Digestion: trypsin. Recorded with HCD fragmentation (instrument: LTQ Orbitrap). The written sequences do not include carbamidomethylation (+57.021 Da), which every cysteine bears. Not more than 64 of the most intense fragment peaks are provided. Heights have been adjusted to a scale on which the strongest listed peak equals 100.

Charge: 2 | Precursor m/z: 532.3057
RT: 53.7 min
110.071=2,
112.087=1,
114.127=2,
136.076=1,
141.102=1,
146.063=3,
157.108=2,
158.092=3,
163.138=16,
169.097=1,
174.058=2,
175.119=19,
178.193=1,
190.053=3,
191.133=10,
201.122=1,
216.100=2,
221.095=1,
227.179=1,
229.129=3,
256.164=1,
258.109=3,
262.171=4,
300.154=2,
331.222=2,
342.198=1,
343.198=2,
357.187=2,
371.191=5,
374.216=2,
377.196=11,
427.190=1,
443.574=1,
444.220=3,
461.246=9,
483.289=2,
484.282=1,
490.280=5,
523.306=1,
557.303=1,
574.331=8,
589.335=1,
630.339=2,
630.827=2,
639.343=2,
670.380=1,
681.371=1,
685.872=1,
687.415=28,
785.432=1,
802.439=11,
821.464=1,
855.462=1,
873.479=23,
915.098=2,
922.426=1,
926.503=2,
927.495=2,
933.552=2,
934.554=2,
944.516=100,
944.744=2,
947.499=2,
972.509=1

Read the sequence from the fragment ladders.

The uncharged mass of the precursor at m/z 532.3057 (2+) is 1062.597 Da.

In the y series, reading runs from the C-terminus and begins at water plus a proton (19.018):
y1 175.119: +156.101 = R
y3 374.216: +199.097 = a gap that fits A + Q (order open)
y4 461.246: +87.030 = S
y5 574.331: +113.085 = L/I
y6 687.415: +113.084 = L/I
y7 802.439: +115.024 = D
y8 873.479: +71.040 = A
y9 944.516: +71.037 = A
What is left from the last y ion to MH+: 119.09 = S with the terminal +32.06

Series: b; read from: N-terminus; start: a proton (1.007):
b 191.133: +190.126 = an open gap
b 262.171: +71.038 = A
b 377.196: +115.025 = D
b 490.280: +113.084 = L/I

Partial sequence: [Dimethyl:2H(4)]-SAADLLS<gap 199.097>R. Mass does not tell L from I, so L stands for either.

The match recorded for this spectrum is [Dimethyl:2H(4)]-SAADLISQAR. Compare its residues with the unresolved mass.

- QA: calculated 199.096, observed 199.097
Its calculated mass is 1062.597 Da, and the precursor gives 1062.597.

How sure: strong, 90%
Peak annotations:
175.12 → y1
374.22 → y3
461.25 → y4
574.33 → y5
687.42 → y6
802.44 → y7
873.48 → y8
944.52 → y9
191.13 → b2
262.17 → b3
377.20 → b4
490.28 → b5
157.11 → y1-H2O
158.09 → y1-NH3
229.13 → y2-NH3
357.19 → y3-NH3
444.22 → y4-NH3
557.30 → y5-NH3
855.46 → y8-H2O
926.50 → y9-H2O
927.50 → y9-NH3
163.14 → a2
523.31 → precursor-H2O++
201.12 → int. IS
216.10 → int. SQ
258.11 → int. AAD
300.15 → int. ADL
371.19 → int. AADL
112.09 → immonium R-NH3